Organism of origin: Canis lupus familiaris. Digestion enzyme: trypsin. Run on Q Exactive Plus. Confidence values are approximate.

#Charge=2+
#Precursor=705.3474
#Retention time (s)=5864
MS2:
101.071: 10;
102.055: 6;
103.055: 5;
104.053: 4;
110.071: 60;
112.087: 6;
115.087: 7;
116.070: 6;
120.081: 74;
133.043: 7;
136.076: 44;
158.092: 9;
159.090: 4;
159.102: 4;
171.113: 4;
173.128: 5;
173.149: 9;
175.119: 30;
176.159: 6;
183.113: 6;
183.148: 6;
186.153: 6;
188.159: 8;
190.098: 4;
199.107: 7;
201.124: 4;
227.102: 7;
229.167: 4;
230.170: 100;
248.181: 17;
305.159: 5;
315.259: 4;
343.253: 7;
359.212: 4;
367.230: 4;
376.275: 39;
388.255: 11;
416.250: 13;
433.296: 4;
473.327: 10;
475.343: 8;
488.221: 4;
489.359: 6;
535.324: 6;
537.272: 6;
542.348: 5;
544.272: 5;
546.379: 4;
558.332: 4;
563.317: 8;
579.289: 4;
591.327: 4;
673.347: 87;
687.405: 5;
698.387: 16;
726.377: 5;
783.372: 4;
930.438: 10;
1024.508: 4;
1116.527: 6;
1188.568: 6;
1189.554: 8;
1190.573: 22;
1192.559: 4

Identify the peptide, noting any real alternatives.
(+229.16)-WFYM(+15.99)GSAFR
Estimated probability: 99%

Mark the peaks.
imm(M) 104.053
imm(R-NH3) 112.087
imm(F) 120.081
imm(Y) 136.076
y1-NH3+ 158.092
imm(W) 159.090
y1+ 175.119
cleaved tag 230.170
y2-NH3+ 305.159
a1+ 388.255
b1+ 416.250
a2+ 535.324
y5+ 537.272
b2+ 563.317
parent-CH4SO++ 673.347
a3+ 698.387
b3+ 726.377
y7-CH4SO+ 783.372
b5+ 930.438
b7-CH4SO+ 1024.508

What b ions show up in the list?
b1, b2, b3 and b5.

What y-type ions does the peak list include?
y1 and y5.

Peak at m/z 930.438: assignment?
At m/z 930.438 the ion is b5+, which denotes the first 5 residues (WFYMG), charge 1+.

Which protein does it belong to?
Lipocalin/cytosolic fatty-acid binding domain-containing protein (A0A8C0NNL4), residues 157 to 165; number of other genes with the same peptide: 1.